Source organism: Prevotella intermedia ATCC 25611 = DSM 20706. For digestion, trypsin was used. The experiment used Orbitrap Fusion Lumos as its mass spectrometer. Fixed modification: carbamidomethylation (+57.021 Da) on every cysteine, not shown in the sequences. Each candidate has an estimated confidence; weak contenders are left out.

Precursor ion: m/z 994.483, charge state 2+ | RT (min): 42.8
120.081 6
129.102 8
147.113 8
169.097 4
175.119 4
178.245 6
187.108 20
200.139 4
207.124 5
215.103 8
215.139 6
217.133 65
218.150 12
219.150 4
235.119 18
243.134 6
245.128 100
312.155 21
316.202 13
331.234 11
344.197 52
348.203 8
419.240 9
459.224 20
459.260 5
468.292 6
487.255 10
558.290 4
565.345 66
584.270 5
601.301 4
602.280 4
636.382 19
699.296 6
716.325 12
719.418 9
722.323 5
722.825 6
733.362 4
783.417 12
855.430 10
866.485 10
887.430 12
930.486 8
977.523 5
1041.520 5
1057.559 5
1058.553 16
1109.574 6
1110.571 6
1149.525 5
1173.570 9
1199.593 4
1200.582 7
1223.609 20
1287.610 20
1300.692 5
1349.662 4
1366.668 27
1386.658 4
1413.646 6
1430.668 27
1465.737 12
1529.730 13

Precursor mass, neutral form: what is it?
1986.951 Da = 2 × (m/z − 1.00728).

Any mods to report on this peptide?
Yes - methylation on E6 and oxidation on M11.

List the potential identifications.
1. DVPFVE(me)NDQFM(ox)APHIAK, 0.90

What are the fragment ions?
m/z 120.081: Imm-F
m/z 129.102: y1-18
m/z 147.113: y1
m/z 187.108: a2
m/z 200.139: y2-18
m/z 215.103: b2
m/z 218.150: y2
m/z 312.155: b3
m/z 331.234: y3
m/z 344.197: internal-VPF
m/z 348.203: internal-PHI
m/z 419.240: internal-APHI
m/z 459.224: b4
m/z 468.292: y4
m/z 487.255: internal-PFVE(me)
m/z 558.290: b5
m/z 565.345: y5
m/z 601.301: internal-PFVE(me)N
m/z 636.382: y6
m/z 716.325: internal-PFVE(me)ND
m/z 719.418: y7-64
m/z 783.417: y7
m/z 855.430: y15-64^2
m/z 866.485: y8-64
m/z 887.430: y15^2
m/z 930.486: y8
m/z 1041.520: y9-17
m/z 1058.553: y9
m/z 1109.574: y10-64
m/z 1110.571: y10-64 13C
m/z 1173.570: y10
m/z 1223.609: y11-64
m/z 1287.610: y11
m/z 1366.668: y12-64
m/z 1413.646: y12-17
m/z 1430.668: y12
m/z 1465.737: y13-64
m/z 1529.730: y13

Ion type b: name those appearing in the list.
b2, b3, b4 and b5.

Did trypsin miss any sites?
No missed cleavages.

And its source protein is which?
Histidine ammonia-lyase (hutH, A0A3R7XML0), residues 468 to 484.